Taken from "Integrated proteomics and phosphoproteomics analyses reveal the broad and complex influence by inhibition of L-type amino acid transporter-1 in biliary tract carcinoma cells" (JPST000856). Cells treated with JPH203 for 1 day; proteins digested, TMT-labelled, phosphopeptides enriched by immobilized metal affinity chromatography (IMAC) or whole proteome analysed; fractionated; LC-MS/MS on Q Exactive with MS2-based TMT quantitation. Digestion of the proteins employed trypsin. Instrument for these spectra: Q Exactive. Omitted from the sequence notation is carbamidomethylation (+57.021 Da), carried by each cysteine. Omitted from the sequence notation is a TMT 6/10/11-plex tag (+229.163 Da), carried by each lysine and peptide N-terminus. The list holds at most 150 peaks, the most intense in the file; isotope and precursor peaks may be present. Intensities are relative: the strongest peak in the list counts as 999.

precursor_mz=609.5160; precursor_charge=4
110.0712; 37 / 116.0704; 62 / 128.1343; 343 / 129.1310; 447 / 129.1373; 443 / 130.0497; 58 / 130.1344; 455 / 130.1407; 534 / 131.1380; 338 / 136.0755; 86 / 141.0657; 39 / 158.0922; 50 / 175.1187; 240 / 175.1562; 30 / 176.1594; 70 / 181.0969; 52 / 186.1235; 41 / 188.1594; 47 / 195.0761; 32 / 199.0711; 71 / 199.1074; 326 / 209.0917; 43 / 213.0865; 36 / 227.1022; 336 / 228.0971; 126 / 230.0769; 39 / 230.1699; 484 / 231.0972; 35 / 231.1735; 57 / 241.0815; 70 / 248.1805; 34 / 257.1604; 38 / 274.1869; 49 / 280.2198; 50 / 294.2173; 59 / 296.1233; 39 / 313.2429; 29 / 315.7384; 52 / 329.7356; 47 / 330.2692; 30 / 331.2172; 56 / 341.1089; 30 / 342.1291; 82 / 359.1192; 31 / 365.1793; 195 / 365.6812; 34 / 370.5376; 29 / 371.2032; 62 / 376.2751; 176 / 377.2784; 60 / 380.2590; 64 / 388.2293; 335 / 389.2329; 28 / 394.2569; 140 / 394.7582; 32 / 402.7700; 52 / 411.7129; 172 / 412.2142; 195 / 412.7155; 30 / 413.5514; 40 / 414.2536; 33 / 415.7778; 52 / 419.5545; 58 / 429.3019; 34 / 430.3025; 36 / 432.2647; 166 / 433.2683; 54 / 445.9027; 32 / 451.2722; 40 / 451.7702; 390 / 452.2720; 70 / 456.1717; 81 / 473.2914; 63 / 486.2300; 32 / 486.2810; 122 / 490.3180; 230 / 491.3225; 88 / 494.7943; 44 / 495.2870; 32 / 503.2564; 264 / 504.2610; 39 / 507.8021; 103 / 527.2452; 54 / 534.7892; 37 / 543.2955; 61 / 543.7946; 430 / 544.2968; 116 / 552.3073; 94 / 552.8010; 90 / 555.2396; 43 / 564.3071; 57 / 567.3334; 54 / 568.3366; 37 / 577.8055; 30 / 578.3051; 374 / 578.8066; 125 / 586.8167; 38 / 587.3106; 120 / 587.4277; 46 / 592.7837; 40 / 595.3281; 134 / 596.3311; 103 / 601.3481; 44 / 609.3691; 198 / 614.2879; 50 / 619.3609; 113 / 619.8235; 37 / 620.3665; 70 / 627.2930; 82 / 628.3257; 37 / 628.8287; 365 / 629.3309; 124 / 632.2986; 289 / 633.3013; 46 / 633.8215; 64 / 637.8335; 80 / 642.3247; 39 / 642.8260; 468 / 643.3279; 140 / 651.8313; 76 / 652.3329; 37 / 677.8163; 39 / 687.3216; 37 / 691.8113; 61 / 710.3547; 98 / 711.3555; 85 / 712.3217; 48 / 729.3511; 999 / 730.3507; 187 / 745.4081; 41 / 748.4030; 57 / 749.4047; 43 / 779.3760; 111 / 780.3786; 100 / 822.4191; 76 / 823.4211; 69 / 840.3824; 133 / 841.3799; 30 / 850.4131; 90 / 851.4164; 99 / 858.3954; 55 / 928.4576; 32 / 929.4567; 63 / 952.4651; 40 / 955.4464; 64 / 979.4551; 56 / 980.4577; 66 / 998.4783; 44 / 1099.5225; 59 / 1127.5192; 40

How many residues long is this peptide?
Number of residues: 16.

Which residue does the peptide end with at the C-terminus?
Arginine, written R.

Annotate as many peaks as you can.
175.1187 = y(1); 274.1869 = y(2); 388.2293 = y(3); 503.2564 = y(4); 632.2986 = y(5); 729.3511 = y(6); 365.1793 = y(6)(2+); 858.3954 = y(7); 955.4464 = y(8); 587.4277 = b(1); 294.2173 = b(1)(2+); 329.7356 = b(2)(2+); 394.2569 = b(3)(2+); 451.7702 = b(4)(2+); 592.7837 = b(6)(2+); 158.0922 = y(1)-NH3; 257.1604 = y(2)-NH3; 371.2032 = y(3)-NH3; 486.2300 = y(4)-NH3; 614.2879 = y(5)-H2O; 712.3217 = y(6)-NH3; 840.3824 = y(7)-H2O; 486.2810 = b(5)-H3PO4(2+); 543.7946 = b(6)-H3PO4(2+); 627.2930 = b(7)-H3PO4(2+); 691.8113 = b(8)-H3PO4(2+); 341.1089 = int(EDN-H2O); 342.1291 = int(PED); 359.1192 = int(EDN); 456.1717 = int(PEDN); 555.2396 = int(PEDNV); 230.1699 = intact tag; 128.1343 = reporter; 129.1310 = reporter; 129.1373 = reporter; 130.1344 = reporter; 130.1407 = reporter; 131.1380 = reporter; 231.1735 = intact tag 13C; 365.6812 = y(6)(2+) 13C; 389.2329 = y(3) 13C; 394.7582 = b(3)(2+) 13C; 452.2720 = b(4)(2+) 13C; 504.2610 = y(4) 13C; 544.2968 = b(6)-H3PO4(2+) 13C; 633.3013 = y(5) 13C; 730.3507 = y(6) 13C; 841.3799 = y(7)-H2O 13C

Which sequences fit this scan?
KAEDS[+79.9663]DS[+79.9663]EPEPEDNVR
Estimated confidence: very strong

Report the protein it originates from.
5'-3' exoribonuclease 2 (XRN2, Q9H0D6), residues 495 to 510.

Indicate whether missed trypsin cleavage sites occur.
Yes, 1: after K1.

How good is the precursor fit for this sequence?
Taking 609.5159 as the calculated m/z, the error equals +0.2 ppm.

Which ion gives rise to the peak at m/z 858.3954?
m/z 858.3954 is labelled y(7), which refers to the last 7 residues (EPEDNVR), charge 1+.